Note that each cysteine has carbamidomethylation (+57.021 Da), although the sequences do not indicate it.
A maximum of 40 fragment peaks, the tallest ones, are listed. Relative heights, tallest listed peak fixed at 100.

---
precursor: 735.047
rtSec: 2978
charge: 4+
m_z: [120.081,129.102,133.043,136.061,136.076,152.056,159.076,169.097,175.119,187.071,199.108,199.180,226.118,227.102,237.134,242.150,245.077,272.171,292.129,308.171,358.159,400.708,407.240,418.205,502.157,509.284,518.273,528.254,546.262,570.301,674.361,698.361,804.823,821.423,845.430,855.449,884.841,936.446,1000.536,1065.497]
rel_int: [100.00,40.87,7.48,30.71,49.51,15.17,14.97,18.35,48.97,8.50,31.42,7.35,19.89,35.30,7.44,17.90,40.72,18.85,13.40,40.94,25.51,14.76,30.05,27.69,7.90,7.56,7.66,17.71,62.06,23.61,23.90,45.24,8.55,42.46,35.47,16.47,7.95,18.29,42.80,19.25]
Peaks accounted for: {"Imm-F": 120.081, "Imm-C(cam)": 133.043, "Imm-Y": 136.076, "y1": 175.119, "int(PE-CO)": 199.108, "int(PE)": 227.102, "int(HV)": 237.134, "int(DE)": 245.077, "int(YQ)": 292.129, "b3": 308.171, "b4": 407.240, "y3": 418.205, "int(PECD)": 502.157, "y4-H2O": 528.254, "y4": 546.262, "b5": 570.301, "y5": 674.361, "b6": 698.361, "y13-H3PO4^2+": 804.823, "y6": 821.423, "b7": 845.430, "y14-H3PO4^2+": 884.841, "y7": 936.446, "y8": 1065.497}
Proposed peptide: GIHVYQFPECDS(+79.97)DEDEDFKQQDR (confident, 99%)
Modifications: phosphorylation on S12; Molecular formula: C121H174N33O49PS; Cleavages seen: 12 of 22; Observed mass: 2936.159 Da; Order not shown by the fragments: G1-H3, P8-D15, Q21-D22

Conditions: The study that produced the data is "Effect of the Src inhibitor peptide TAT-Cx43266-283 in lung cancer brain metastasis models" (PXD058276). Biological source: Mus musculus. The peptides result from digestion with trypsin. MS used: Q Exactive.